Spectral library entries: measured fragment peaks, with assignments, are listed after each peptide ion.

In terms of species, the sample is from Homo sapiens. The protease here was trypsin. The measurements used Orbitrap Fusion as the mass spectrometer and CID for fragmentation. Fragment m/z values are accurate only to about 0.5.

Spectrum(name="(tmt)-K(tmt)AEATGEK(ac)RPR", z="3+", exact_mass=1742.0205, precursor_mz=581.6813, peaks={529.71: 1.00, 561.71: 0.80, 793.94: 0.54, 576.01: (0.32, "p-H2O³⁺"), 573.02: 0.27, 563.30: 0.25, 567.72: 0.23, 570.18: (0.23, "y10-H2O²⁺ or y10-NH3²⁺"), 478.91: (0.18, "y8²⁺"), 784.96: (0.14, "b10²⁺"), 566.75: 0.12, 736.42: (0.11, "b9²⁺"), 299.87: (0.09, "y4²⁺"), 555.82: 0.09, 523.72: (0.09, "b10³⁺"), 394.22: (0.08, "b3²⁺"), 558.52: 0.06, 715.75: 0.06, 480.24: 0.06, 564.37: 0.06, 550.40: 0.06, 787.43: (0.06, "b3"), 565.76: 0.05, 547.35: 0.05, 530.76: 0.05, 497.50: 0.05, 786.15: 0.05, 491.39: 0.05, 559.65: 0.04, 537.33: 0.04, 442.17: 0.04, 776.28: 0.04, 429.91: 0.04, 489.96: 0.03, 545.30: 0.03, 575.21: 0.03, 763.91: 0.03, 272.15: (0.03, "y2"), 551.80: 0.03, 444.27: 0.03, 757.45: 0.03, 543.65: 0.03, 1145.58: (0.03, "b7"), 538.30: 0.03, 518.00: 0.03, 466.05: 0.03, 230.40: 0.03, 508.61: 0.03, 598.36: (0.03, "y4"), 565.07: 0.02, 248.09: 0.02, 527.57: 0.02, 548.34: 0.02, 245.31: 0.02, 722.67: 0.02, 658.13: 0.02, 772.34: 0.02, 433.31: 0.02, 745.54: 0.02, 455.69: 0.02, 482.21: 0.02, 428.35: (0.02, "y3"), 488.59: 0.02, 727.25: 0.02})
Confidence: 0.99

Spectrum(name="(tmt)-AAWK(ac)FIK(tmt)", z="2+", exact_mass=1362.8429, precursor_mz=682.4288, peaks={664.21: 1.00, 670.51: 0.76, 376.28: (0.72, "y1"), 673.38: (0.64, "p-H2O²⁺"), 661.57: 0.64, 636.28: (0.52, "y3"), 671.51: 0.52, 667.05: 0.48, 557.96: 0.46, 666.18: 0.43, 806.40: (0.42, "y4"), 607.26: 0.39, 662.76: 0.35, 655.71: 0.34, 875.47: (0.34, "b5"), 832.41: 0.34, 988.63: (0.33, "b6"), 653.51: 0.32, 657.24: 0.31, 489.28: (0.31, "y2"), 728.42: (0.31, "b4"), 669.48: 0.30, 649.97: 0.28, 649.11: 0.27, 598.26: 0.27, 1063.80: (0.26, "y6"), 665.21: 0.26, 646.33: 0.25, 745.69: 0.25, 505.33: 0.24, 668.06: 0.23, 416.80: 0.23, 756.27: 0.23, 625.90: 0.23, 608.44: 0.22, 602.02: 0.22, 650.62: 0.22, 1206.65: 0.22, 992.59: (0.21, "y5"), 638.25: 0.21, 879.39: 0.20, 372.12: (0.20, "b2"), 651.49: 0.19, 758.87: 0.19, 754.80: 0.19, 857.20: 0.19, 944.03: 0.19, 230.21: 0.19, 659.03: 0.19, 660.48: 0.19, 631.73: 0.18, 652.51: 0.17, 574.89: 0.17, 835.94: 0.17, 248.26: 0.17, 395.90: 0.17, 1208.83: 0.17, 774.27: 0.17, 630.62: 0.17, 570.38: 0.16, 827.23: 0.16, 744.03: 0.16, 301.28: (0.16, "b1"), 945.60: 0.16})
Confidence: 0.99

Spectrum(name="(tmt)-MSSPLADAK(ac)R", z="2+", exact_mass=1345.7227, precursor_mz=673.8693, peaks={652.38: 1.00, 931.61: (0.91, "b7"), 664.97: (0.72, "p-H2O²⁺"), 416.19: (0.56, "y3"), 657.84: 0.49, 655.54: 0.43, 656.78: 0.41, 659.35: 0.31, 986.64: (0.27, "y9"), 812.55: (0.27, "y7"), 647.10: 0.26, 663.00: 0.25, 661.80: 0.23, 816.58: (0.21, "b6"), 641.43: 0.20, 660.44: 0.19, 658.68: 0.18, 556.67: 0.17, 629.36: 0.17, 1188.75: 0.17, 535.19: 0.16, 1191.70: 0.16, 376.30: 0.15, 1189.82: 0.15, 230.29: 0.14, 569.99: 0.13, 615.17: 0.13, 448.20: (0.13, "b2"), 813.99: 0.13, 631.45: 0.13, 643.28: 0.12, 640.48: 0.12, 730.46: 0.12, 612.40: 0.12, 1002.56: (0.12, "b8"), 899.48: (0.12, "y8"), 361.08: 0.12, 548.20: 0.12, 644.37: 0.12, 668.01: 0.12, 475.39: 0.11, 650.10: 0.11, 642.25: 0.11, 635.39: 0.11, 592.84: 0.11, 745.70: 0.10, 571.90: 0.10, 648.54: 0.10, 622.31: 0.10, 1117.60: 0.10, 557.51: 0.10, 607.54: 0.10, 634.53: 0.09, 1192.72: 0.09, 583.14: 0.09, 625.68: 0.09, 632.53: 0.09, 618.35: 0.09, 1172.57: 0.09, 591.34: 0.09, 638.23: 0.09, 599.46: 0.09, 621.08: 0.09, 606.64: 0.08})
Confidence: 0.99